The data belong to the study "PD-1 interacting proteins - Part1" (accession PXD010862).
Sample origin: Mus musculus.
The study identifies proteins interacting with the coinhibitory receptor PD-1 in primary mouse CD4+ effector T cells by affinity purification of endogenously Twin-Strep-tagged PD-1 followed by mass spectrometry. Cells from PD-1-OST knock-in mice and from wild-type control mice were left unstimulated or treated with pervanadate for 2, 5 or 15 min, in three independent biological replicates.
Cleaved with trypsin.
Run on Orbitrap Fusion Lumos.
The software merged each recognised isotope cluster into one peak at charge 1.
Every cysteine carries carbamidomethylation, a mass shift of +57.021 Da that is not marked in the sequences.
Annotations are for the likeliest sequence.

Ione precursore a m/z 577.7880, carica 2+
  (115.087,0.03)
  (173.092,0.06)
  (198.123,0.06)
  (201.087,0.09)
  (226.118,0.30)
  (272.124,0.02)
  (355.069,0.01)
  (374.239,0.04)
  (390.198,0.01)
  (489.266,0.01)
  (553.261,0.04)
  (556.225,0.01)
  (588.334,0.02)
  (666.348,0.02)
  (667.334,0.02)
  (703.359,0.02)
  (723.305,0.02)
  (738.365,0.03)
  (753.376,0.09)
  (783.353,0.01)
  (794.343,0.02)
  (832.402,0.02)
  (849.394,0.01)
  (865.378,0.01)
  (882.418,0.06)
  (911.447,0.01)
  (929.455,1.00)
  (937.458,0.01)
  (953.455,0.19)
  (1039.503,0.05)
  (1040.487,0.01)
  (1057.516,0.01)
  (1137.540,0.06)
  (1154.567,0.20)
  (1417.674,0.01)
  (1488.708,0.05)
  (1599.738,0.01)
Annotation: 374.239 is y(4) | 489.266 is y(5) | 588.334 is y(6) | 703.359 is y(7) | 832.402 is y(8) | 929.455 is y(9) | 1057.516 is y(10) | 226.118 is b(2) | 911.447 is y(9)-H2O | 1039.503 is y(10)-H2O | 1040.487 is y(10)-NH3 | 198.123 is a(2) | 1154.567 is precursor | 272.124 is int(VDG) | 556.225 is int(PEDVD)
Ranking: {"PQPEDVDGGLK": 0.99}
PTMs: none
Molecular formula: C49H79N13O19
Precursor mass error: -0.1 ppm
Bonds covered: 7 of 10
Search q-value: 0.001
Protein: F-actin-capping protein subunit alpha-1 (Capza1, P47753)
Position in protein: 108-118
Measured neutral mass: 1153.561 Da
Residues the ladder does not order: G8-K11